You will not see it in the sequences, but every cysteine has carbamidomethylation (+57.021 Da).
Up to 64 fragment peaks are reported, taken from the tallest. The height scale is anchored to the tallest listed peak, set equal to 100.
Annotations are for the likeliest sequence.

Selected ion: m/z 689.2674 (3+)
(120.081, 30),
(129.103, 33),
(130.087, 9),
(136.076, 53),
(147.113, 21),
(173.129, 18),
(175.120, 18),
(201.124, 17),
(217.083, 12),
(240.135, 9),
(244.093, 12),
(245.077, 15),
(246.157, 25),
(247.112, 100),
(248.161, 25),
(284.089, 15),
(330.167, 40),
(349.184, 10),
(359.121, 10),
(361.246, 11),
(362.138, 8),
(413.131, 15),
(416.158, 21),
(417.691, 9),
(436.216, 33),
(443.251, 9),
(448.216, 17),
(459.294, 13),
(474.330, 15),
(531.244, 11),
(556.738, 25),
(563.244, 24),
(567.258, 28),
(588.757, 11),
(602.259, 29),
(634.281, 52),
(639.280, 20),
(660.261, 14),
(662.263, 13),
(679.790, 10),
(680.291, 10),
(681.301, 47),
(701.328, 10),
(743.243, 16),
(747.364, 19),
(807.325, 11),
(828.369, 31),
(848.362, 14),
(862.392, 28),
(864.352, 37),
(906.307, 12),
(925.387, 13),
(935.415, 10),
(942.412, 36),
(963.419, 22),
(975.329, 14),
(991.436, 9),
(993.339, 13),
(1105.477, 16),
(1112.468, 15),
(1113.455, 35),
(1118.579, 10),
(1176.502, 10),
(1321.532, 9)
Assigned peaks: y1 = 175.120; y3 = 349.184; y4 = 436.216; y5 = 567.258; y6 = 681.301; y7 = 828.369; y8 = 942.412; b8 = 743.243; b9 = 906.307; b10 = 993.339; y8-NH3 = 925.387; b10-H2O = 975.329; imm. F = 120.081; imm. Y = 136.076
Top candidate: GGHM(+15.99)DDGGYSMNFNMSSSR
Assignment confidence: secure
Molecular formula: C81H120N26O32S3
Calculated mass: 2064.7724 Da
Error: +3.9 ppm
Share of listed intensity explained: 27%
Bonds covered: 10 of 18
Stretches of unproven order: G1-G8

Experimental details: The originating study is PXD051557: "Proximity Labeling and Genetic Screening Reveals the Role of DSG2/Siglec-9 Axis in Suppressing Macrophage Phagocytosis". The sample was sourced from Homo sapiens. Conditions of this sample: strain: A375 melanoma cell line; material: cells; extract: streptavidin enrichment of biotinylated proteins. The proteins underwent trypsin digestion. Fragmentation was carried out by HCD, with Q Exactive as the instrument.